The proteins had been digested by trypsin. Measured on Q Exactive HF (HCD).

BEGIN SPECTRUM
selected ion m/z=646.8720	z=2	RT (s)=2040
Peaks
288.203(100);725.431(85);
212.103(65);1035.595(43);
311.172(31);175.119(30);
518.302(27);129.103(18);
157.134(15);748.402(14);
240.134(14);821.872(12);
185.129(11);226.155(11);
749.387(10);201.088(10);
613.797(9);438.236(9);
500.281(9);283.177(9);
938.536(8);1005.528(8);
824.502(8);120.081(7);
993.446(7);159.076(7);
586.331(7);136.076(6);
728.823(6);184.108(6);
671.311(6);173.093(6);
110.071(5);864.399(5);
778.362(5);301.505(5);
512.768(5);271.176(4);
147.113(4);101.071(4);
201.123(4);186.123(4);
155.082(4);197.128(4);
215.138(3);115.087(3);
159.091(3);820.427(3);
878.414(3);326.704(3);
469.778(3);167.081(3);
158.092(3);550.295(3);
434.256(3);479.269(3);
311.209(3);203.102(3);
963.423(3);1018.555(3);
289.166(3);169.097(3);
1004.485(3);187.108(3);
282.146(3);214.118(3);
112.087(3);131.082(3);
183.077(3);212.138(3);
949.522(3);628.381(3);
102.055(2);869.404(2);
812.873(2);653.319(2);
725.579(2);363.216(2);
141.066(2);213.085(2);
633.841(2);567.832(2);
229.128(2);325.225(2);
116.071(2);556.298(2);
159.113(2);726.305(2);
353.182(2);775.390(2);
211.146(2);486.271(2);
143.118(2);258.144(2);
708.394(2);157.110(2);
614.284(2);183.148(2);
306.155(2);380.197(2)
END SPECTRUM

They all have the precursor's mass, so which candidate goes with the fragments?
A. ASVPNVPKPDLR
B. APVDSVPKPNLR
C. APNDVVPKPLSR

A: ASVPNVPKPDLR. Ion types: b and y; matched: 15 for A, 4 for B and 2 for C.

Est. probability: 99%
Fragment annotation: 175.119 y1 | 288.203 y2 | 500.281 y4 | 628.381 y5 | 725.431 y6 | 363.216 y6²⁺ | 824.502 y7 | 938.536 y8 | 469.778 y8²⁺ | 1035.595 y9 | 518.302 y9²⁺ | 567.832 y10²⁺ | 159.076 b2 | 258.144 b3 | 1005.528 b10 | 157.110 y1-H2O | 158.092 y1-NH3 | 271.176 y2-NH3 | 708.394 y6-NH3 | 1018.555 y9-NH3 | 141.066 b2-H2O | 240.134 b3-H2O | 550.295 b6-H2O | 131.082 a2 | 159.113 internal SV-CO | 169.097 internal SV-H2O | 184.108 internal PN-CO | 186.123 internal NV-CO | 187.108 internal SV | 197.128 internal VP | 212.103 internal PN | 213.085 internal PD | 214.118 internal NV | 226.155 internal PK | 311.172 internal VPN | 325.225 internal VPK | 438.236 internal PKPD | 112.087 immonium R-NH3